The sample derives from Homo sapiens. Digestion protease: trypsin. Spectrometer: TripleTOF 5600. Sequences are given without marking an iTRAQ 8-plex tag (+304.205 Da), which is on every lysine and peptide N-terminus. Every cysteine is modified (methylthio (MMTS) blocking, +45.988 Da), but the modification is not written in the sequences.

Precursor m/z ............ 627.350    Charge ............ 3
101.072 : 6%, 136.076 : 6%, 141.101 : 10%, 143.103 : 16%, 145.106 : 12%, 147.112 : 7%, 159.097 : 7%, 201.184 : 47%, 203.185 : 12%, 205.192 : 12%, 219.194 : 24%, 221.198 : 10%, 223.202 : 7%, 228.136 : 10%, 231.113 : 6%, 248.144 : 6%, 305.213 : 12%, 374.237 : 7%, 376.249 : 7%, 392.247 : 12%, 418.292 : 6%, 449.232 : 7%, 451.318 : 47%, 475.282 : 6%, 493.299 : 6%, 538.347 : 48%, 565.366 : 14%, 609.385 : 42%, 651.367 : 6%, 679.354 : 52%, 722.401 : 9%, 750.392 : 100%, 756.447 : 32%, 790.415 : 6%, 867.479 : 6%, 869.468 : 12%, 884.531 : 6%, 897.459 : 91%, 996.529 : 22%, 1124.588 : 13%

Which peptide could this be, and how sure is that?
STGEAFVQFASK
Match confidence: high

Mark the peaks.
| m/z | ion |
|---|---|
| 451.318 | y(1) |
| 538.347 | y(2) |
| 609.385 | y(3) |
| 756.447 | y(4) |
| 392.247 | b(1) |
| 679.354 | b(4) |
| 750.392 | b(5) |
| 897.459 | b(6) |
| 996.529 | b(7) |
| 1124.588 | b(8) |
| 867.479 | y(5)-NH3 |
| 475.282 | b(2)-H2O |
| 722.401 | a(5) |
| 869.468 | a(6) |
| 228.136 | internal VQ |
| 101.072 | imm Q |
| 305.213 | whole tag |

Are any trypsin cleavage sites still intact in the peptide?
No, none.

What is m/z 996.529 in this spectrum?
The peak at m/z 996.529 belongs to b(7), i.e. the first 7 residues (STGEAFV), charge 1+.

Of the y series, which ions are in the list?
y1, y2, y3 and y4.

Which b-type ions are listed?
b1, b4, b5, b6, b7 and b8.